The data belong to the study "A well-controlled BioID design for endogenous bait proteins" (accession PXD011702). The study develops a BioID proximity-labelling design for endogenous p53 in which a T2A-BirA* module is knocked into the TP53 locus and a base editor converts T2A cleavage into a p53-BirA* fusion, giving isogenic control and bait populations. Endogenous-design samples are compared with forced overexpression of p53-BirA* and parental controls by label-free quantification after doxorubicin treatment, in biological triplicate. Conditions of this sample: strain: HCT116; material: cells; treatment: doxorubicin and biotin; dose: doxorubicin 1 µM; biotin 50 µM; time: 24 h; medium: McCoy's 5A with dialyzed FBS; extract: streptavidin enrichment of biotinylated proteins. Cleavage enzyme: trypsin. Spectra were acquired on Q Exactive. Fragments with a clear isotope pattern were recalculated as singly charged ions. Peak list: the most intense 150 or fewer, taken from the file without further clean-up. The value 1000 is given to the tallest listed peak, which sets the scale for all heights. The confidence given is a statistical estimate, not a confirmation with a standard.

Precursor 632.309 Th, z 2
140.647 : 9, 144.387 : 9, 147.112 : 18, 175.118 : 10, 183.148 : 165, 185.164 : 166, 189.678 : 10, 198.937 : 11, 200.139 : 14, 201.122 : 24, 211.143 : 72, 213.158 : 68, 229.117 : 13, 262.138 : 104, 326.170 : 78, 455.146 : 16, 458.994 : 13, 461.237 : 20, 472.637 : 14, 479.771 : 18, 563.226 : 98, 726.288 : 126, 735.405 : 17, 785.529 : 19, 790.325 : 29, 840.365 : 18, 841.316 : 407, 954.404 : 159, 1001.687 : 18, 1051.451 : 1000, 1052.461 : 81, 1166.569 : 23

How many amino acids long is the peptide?
Peptide length = 11 residues.

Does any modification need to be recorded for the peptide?
No modification to report.

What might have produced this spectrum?
  LVPLDYGEDDK: 0.99

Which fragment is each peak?
147.112: y1+, 183.148: internal-PL-CO, 185.164: a2+, 201.122: internal-LD-CO, 211.143: internal-PL, 213.158: b2+, 229.117: internal-LD, 262.138: y2+, 326.170: internal-PLD, 563.226: y5+, 726.288: y6+, 841.316: y7+, 954.404: y8+, 1051.451: y9+, 1052.461: y9+ isotope

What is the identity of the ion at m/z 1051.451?
m/z 1051.451 is labelled y9+, which refers to the last 9 residues (PLDYGEDDK), charge 1+.

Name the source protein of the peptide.
RNA-binding protein 25 (RBM25, P49756), residues 712 to 722.